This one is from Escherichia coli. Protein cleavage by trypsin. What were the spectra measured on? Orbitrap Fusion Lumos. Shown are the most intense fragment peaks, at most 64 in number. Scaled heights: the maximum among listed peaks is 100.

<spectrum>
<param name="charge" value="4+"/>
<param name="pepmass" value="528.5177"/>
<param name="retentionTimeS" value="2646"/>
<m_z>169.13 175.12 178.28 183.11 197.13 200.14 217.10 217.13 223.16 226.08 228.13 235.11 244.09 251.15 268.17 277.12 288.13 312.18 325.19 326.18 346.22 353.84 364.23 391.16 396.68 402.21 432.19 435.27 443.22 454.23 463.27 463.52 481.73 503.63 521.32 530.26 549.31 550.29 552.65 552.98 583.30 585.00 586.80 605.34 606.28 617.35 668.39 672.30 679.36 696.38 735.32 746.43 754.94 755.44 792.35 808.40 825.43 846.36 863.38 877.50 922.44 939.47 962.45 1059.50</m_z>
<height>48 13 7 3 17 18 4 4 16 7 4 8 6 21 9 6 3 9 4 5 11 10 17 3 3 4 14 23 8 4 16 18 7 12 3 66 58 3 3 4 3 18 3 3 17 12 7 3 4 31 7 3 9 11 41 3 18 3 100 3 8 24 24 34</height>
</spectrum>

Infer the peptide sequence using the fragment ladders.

The precursor, m/z 528.5177 with charge state 4+, has neutral mass 2110.042 Da.

From a start of water plus a proton (19.018), the y ions read from the C-terminal end:
y1 175.12: +156.10 = R
y2 312.18: +137.06 = H
y3 443.22: +131.04 = M
y4 606.28: +163.06 = Y
y5 735.32: +129.04 = E
y6 792.35: +57.03 = G
y7 863.38: +71.03 = A
y8 962.45: +99.07 = V
y9 1059.50: +97.05 = P
Gap from the last y ion to MH+: 1051.55 = a gap, not read here

b-ion series, N-terminus onward, starting at 1.007 (a proton):
b2 251.15: +250.14 = tentatively H + L/I, order unknown
b3 364.23: +113.08 = L/I
b4 435.27: +71.04 = A
b5 549.31: +114.04 = N
b6 696.38: +147.07 = F
b7 825.43: +129.05 = E
b8 939.47: +114.04 = N

b 939.47 plus y 1059.50 differs from the neutral mass plus two protons by 113.09 = L/I

These singly charged ions give only part of the sequence: {250.14}LANFENLPVAGEYMHR. Each L may be isoleucine.

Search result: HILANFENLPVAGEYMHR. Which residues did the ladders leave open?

HI weighs 250.143, for the gap of 250.14.
Its calculated mass is 2110.042 Da, and the precursor gives 2110.042.

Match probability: 0.99
Annotation: 169.13 (int. PV-CO); 175.12 (y1); 197.13 (int. PV); 200.14 (int. NL-CO); 223.16 (a2); 226.08 (int. EN-H2O); 228.13 (int. NL); 244.09 (int. EN); 251.15 (b2); 268.17 (int. PVA); 277.12 (int. FE); 312.18 (y2); 325.19 (int. NLP); 346.22 (b3-H2O); 353.84 (y9³⁺); 364.23 (b3); 391.16 (int. NFE); 396.68 (y6²⁺); 432.19 (y7²⁺); 435.27 (b4); 443.22 (y3); 454.23 (int. ENLP); 481.73 (y8²⁺); 521.32 (a5); 530.26 (y9²⁺); 549.31 (b5); 586.80 (y10²⁺); 606.28 (y4); 668.39 (a6); 679.36 (b6-NH3); 696.38 (b6); 735.32 (y5); 792.35 (y6); 808.40 (b7-NH3); 825.43 (b7); 846.36 (y7-NH3); 863.38 (y7); 922.44 (b8-NH3); 939.47 (b8); 962.45 (y8); 1059.50 (y9)